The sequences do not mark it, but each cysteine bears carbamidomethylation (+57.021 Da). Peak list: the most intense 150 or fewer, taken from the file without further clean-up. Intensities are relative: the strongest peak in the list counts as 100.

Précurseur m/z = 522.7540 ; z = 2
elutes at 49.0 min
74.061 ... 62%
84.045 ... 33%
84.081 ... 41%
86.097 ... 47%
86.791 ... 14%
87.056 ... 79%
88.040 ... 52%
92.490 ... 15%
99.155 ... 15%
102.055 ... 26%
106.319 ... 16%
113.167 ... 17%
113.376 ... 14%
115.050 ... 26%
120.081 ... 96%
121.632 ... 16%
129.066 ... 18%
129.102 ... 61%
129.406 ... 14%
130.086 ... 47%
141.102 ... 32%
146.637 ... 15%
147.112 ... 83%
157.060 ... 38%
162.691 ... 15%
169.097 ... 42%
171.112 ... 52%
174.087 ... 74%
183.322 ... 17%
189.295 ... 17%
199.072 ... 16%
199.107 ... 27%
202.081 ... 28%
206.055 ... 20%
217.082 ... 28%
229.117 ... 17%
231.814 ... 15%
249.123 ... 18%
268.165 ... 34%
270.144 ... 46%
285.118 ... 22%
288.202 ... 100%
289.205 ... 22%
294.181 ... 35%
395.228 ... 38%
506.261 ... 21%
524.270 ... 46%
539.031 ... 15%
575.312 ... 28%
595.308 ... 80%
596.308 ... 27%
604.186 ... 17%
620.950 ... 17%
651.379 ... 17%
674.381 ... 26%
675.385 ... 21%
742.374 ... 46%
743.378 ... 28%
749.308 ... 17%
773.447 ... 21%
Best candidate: NSTFAETFK
Probability correct: 99%
Explained intensity: 47%; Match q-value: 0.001; Organism: Sparus aurata; Measured neutral mass: 1043.493 Da; Order taken from the database: N1-S2, A5-E6
Annotation:
* 74.06 = Imm-T
* 84.05 = Imm-E-H2O
* 84.08 = Imm-K-NH3
* 87.06 = a1
* 102.06 = Imm-E
* 120.08 = Imm-F
* 129.10 = y1-H2O
* 130.09 = y1-NH3
* 147.11 = y1
* 174.09 = a2
* 202.08 = b2
* 285.12 = b3-H2O
* 294.18 = y2
* 395.23 = y3
* 506.26 = y4-H2O
* 595.31 = y5
* 596.31 = y5 M+1
* 742.37 = y6
* 743.38 = y6 M+1
Likely also present: TPAVVTADLR [z=2] - b2 199.11, b3 270.14, y2 288.20, y5 575.31, y6 674.38, y7 773.45

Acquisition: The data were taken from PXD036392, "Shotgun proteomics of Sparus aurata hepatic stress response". Material from Sparus aurata was analysed. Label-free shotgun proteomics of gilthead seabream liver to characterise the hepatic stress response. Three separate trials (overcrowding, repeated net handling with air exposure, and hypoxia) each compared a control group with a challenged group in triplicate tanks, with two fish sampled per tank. Digested with trypsin. Tandem mass spectra were obtained on Q Exactive.